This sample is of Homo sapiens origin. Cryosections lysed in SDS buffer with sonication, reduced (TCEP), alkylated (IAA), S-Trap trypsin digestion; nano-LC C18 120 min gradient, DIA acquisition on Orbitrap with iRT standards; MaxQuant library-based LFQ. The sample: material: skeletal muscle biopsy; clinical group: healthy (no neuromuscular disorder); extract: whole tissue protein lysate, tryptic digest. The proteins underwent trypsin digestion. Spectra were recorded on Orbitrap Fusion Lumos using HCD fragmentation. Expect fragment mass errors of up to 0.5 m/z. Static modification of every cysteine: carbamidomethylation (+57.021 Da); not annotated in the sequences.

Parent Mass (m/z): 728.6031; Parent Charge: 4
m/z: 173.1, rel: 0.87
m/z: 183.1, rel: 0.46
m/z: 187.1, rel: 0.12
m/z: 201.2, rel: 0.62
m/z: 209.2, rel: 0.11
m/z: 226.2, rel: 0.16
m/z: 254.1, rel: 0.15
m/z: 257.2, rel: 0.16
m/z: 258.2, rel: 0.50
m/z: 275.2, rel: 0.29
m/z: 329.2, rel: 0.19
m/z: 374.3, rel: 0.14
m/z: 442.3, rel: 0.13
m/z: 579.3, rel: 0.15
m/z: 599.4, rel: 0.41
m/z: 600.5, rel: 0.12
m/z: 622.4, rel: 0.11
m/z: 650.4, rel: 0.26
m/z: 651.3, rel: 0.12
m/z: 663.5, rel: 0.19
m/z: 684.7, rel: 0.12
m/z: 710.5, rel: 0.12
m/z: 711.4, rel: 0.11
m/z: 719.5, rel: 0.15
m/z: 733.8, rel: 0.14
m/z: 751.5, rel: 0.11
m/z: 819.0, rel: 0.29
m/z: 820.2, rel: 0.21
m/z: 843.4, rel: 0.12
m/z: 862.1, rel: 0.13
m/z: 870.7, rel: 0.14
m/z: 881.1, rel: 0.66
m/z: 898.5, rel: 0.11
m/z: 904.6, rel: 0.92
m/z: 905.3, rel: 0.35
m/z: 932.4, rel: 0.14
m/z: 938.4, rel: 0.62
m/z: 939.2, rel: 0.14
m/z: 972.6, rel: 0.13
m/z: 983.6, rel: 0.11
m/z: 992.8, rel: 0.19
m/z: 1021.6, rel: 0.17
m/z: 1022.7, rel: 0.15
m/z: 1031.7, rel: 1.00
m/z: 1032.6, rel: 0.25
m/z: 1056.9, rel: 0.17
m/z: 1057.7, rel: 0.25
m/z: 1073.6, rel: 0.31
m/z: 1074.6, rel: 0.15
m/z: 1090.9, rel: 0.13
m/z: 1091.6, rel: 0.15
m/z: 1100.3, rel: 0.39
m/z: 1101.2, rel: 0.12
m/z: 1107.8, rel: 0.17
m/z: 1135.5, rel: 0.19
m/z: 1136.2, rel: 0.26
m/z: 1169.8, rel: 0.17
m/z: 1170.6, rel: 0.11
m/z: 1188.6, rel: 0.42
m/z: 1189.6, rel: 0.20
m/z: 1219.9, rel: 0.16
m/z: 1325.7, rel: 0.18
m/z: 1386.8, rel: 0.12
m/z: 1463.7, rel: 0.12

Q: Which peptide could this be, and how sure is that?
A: VTAGEALAHPYFESLHDTEDEPQVQK
Reliability: 0.99

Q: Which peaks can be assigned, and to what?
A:
y2: 275.2
y3: 374.3
y5: 599.4
y7: 843.4
y8: 972.6
y9: 1073.6
y10: 1188.6
y11: 1325.7
y11(2+): 663.5
y17(2+): 1031.7
y18(2+): 1100.3
y18(3+): 733.8
y19(2+): 1135.5
y23(3+): 881.1
y24(3+): 904.6
y25(3+): 938.4
b2: 201.2
b4: 329.2
b13: 1386.8
y2-H2O: 257.2
y2-NH3: 258.2
y6-H2O: 710.5
b2-H2O: 183.1
b3-H2O: 254.1
a2: 173.1
y14-H2O(2+) or y21(3+): 819.0
y5 isotope: 600.5
y9 isotope: 1074.6
y10 isotope: 1189.6

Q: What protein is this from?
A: Mitogen-activated protein kinase 12 (MAPK12, P53778), residues 300 to 325.

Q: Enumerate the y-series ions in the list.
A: y2, y3, y5, y7, y8, y9, y10, y11, y17, y18, y19, y23, y24 and y25.